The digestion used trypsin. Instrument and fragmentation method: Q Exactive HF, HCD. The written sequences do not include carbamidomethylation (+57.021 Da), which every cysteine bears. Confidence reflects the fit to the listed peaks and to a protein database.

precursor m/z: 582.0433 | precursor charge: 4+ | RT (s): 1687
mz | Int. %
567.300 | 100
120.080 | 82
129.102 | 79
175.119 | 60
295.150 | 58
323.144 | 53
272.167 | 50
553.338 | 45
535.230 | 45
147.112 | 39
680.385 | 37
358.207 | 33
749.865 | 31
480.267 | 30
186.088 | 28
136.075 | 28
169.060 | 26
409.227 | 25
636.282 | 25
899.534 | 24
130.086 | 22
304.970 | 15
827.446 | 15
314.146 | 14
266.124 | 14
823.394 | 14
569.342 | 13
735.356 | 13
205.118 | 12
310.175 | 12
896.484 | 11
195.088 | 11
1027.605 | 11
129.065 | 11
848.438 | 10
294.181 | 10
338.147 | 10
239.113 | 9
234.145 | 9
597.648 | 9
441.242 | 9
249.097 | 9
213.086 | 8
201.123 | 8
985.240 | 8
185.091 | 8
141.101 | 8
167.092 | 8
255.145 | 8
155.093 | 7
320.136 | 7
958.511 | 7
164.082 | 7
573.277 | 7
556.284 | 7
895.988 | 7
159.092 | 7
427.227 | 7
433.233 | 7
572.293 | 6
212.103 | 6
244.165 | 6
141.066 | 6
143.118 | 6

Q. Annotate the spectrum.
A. 175.119 y1+ | 272.167 y2+ | 409.227 y3+ | 205.118 y3++ | 480.267 y4+ | 567.300 y5+ | 680.385 y6+ | 827.446 y7+ | 895.988 y16++ | 597.648 y16+++ | 129.065 b2+ | 186.088 b3+ | 323.144 b4+ | 535.230 b6+ | 573.277 b11++ | 749.865 b15++ | 823.394 b16++ | 255.145 y2-NH3+ | 441.242 y8-NH3++ | 295.150 a4+ | 167.092 internal-GH-CO | 185.091 internal-PD-CO | 195.088 internal-GH | 201.123 internal-LS | 212.103 internal-PN | 213.086 internal-PD | 120.080 Imm-F | 896.484 y16++ isotope

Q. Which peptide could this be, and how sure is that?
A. {"AGGHPDPDKNRPNAAFLSAHPR": "very high, 99%"}

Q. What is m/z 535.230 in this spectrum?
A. It is b6+ at m/z 535.230: the first 6 residues (AGGHPD), charge 1+.

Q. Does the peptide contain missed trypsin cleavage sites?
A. n = 1; after K9.

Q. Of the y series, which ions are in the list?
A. y1, y2, y3, y4, y5, y6, y7 and y16.

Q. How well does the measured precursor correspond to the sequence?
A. The mass error is -3.5 ppm, as the calculated m/z is 582.0453.